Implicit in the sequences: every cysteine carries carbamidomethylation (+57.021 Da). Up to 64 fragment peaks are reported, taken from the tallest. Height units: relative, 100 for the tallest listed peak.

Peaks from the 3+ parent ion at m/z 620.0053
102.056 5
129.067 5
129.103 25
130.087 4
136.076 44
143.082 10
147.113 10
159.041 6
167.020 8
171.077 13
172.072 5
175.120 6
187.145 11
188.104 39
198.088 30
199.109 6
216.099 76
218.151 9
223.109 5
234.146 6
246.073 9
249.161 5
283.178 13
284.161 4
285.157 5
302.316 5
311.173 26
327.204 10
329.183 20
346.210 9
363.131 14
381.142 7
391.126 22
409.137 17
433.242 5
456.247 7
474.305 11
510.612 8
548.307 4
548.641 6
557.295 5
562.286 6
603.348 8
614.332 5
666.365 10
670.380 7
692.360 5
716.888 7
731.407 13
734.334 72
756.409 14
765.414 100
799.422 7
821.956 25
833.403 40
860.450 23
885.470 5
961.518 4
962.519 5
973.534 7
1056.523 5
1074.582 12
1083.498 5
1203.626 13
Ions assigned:
y1 147.11
y2 218.15
y3 346.21
y4 474.31
y5 603.35
y6 731.41
y7 860.45
y8 973.53
y9 1074.58
y10 1203.63
y11^2+ 666.37
y12^2+ 716.89
y13^2+ 765.41
y13^3+ 510.61
y14^2+ 821.96
y14^3+ 548.31
b2 216.10
b3 329.18
b8 885.47
y1-18 129.10
y1-17 130.09
y13-18^2+ 756.41
b2-18 198.09
b3-18 311.17
a2 188.10
precursor-17^3+ 614.33
internal PT 199.11
internal PTK 327.20
internal PTKE 456.25
internal PTKET 557.30
internal PTKETI 670.38
imm. E 102.06
y14^3+ iso1 548.64
Best match: NTLPTKETIEQEKQAK
Probability correct: 99%
Other possibilities: none in contention
Mods: none | Explained intensity: 60% | Bonds covered: 14 of 15 | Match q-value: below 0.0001 | Protein: Thymosin beta-10 (TMSB10, P21752) | Protein's organism: Bos taurus | Neutral mass: 1856.994 Da

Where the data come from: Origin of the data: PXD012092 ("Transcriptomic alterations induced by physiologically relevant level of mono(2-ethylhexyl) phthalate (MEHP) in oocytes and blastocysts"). Species sampled: Bos taurus. Sample conditions: material: in vitro matured oocytes (pool of 200). For digestion, trypsin was used. Instrument of acquisition: Q Exactive.